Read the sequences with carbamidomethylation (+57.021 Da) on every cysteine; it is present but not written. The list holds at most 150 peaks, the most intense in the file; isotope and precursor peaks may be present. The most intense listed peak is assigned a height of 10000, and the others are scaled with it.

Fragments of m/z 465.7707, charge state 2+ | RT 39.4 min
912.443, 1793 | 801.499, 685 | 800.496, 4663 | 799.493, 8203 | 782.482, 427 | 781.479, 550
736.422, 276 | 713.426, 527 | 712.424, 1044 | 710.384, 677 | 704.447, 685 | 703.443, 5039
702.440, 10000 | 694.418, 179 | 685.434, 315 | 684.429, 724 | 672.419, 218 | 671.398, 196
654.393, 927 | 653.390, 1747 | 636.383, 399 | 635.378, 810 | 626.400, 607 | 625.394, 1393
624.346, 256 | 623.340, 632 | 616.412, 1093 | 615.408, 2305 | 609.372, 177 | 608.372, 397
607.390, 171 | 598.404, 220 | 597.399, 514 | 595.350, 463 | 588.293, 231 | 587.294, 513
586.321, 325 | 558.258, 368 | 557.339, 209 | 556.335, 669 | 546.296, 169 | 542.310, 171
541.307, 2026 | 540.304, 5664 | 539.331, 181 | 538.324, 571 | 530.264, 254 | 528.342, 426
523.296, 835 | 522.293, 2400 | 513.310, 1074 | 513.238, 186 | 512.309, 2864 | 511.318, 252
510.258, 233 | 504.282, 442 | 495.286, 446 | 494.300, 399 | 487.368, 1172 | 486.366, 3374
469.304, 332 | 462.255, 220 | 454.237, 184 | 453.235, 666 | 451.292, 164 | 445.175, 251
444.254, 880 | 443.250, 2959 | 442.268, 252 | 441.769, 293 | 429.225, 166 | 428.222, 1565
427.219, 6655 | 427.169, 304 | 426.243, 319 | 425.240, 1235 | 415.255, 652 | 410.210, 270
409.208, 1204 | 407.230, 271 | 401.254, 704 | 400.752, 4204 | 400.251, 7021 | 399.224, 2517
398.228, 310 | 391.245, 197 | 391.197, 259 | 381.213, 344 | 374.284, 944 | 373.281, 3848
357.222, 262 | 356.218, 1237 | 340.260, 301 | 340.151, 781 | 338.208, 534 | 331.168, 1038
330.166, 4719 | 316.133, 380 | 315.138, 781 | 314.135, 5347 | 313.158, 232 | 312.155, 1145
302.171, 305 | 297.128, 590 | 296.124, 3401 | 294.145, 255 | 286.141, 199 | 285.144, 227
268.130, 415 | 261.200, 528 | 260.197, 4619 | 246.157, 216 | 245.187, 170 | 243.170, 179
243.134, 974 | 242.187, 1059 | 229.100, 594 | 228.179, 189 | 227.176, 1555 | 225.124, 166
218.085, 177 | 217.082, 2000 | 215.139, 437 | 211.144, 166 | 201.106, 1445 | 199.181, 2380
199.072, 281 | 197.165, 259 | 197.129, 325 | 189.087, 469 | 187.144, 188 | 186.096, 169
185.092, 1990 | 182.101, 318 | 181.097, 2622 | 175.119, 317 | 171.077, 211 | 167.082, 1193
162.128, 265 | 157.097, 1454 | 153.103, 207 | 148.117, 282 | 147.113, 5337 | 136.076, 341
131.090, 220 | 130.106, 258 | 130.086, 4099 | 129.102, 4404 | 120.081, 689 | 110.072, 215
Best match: MPSEILLK (prob. 0.99)
Error: +1.3 ppm
Share of listed intensity explained: 70%
Cleavages seen: 7 of 7
From protein: F-box only protein 15 (FBXO15, Q8NCQ5)
Position in protein: 77-84
Species: Homo sapiens
Order not fixed by the main ion series: none
What each peak is:
129.102 y1-H2O+
130.086 y1-NH3+
130.106 y1-H2O+ isotope
131.090 y1-NH3+ isotope
147.113 y1+
148.117 y1+ isotope
201.106 a2+
229.100 b2+
242.187 y2-H2O+
243.170 y2-NH3+
260.197 y2+
261.200 y2+ isotope
296.124 PSE-H2O internal
297.128 PSE-H2O internal isotope
312.155 SEI-H2O internal
313.158 SEI-H2O internal isotope
314.135 PSE internal
315.138 PSE internal isotope
316.133 b3+
330.166 SEI internal
331.168 SEI internal isotope
338.208 EIL-H2O internal
340.260 ILL internal
356.218 EIL internal
357.222 EIL internal isotope
373.281 y3+
374.284 y3+ isotope
391.245 y7-H2O++
400.251 y7++
400.752 y7++ isotope
401.254 y7++ 2nd isotope
427.169 b4-H2O+
427.219 PSEI internal
428.222 PSEI internal isotope
429.225 PSEI internal 2nd isotope
443.250 SEIL internal
444.254 SEIL internal isotope
445.175 b4+
469.304 EILL internal
486.366 y4+
487.368 y4+ isotope
530.264 a5+
540.304 PSEIL internal
541.307 PSEIL internal isotope
542.310 PSEIL internal 2nd isotope
558.258 b5+
597.399 y5-H2O+
598.404 y5-H2O+ isotope
615.408 y5+
616.412 y5+ isotope
653.390 PSEILL internal
654.393 PSEILL internal isotope
684.429 y6-H2O+
685.434 y6-H2O+ isotope
702.440 y6+
703.443 y6+ isotope
704.447 y6+ 2nd isotope
781.479 y7-H2O+
782.482 y7-H2O+ isotope
799.493 y7+
800.496 y7+ isotope
801.499 y7+ 2nd isotope

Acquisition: Sample organism: Homo sapiens. Tandem mass spectra were obtained by HCD.